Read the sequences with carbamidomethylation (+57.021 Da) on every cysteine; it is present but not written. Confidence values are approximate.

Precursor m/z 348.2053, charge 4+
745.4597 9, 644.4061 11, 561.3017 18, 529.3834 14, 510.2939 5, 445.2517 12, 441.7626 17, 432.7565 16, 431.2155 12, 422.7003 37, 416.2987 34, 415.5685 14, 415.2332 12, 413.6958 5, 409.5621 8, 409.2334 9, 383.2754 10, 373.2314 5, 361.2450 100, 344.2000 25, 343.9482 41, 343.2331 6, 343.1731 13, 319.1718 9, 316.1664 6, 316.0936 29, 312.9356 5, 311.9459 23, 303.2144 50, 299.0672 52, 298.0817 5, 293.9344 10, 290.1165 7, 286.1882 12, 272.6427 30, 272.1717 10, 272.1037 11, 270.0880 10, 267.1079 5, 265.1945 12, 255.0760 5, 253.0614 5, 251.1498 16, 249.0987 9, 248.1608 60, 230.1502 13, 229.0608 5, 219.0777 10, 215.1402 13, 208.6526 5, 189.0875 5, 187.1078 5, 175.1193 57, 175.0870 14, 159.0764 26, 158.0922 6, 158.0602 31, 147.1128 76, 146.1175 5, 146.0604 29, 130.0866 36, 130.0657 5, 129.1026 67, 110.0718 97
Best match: KEHLHTDILKR
Probability correct: 99%
Could also be: none
Modified residues: none
Elemental formula: C61H104N20O17
Calculated monoisotopic mass: 1388.7888 Da
Bond coverage: 7 of 10
Protein's organism: Homo sapiens
Precursor neutral mass: 1388.792 Da
Peak identities: 110.07 immonium H, 158.09 y1-NH3, 175.12 y1, 208.65 y3++, 230.15 a2, 265.19 y4++, 286.19 y2-NH3, 303.21 y2, 343.95 precursor-NH3++++, 344.20 precursor-NH3++++ isotope, 373.23 y6++, 416.30 y3, 422.70 b7-NH3++, 431.22 b7++, 432.76 y7-H2O++, 441.76 y7++, 529.38 y4, 644.41 y5, 745.46 y6

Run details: Derived from Homo sapiens. Experimental condition: treatment: SP1 motif DNA; method: label-free. Digestion of the proteins employed trypsin. The peptide ions were fragmented by HCD.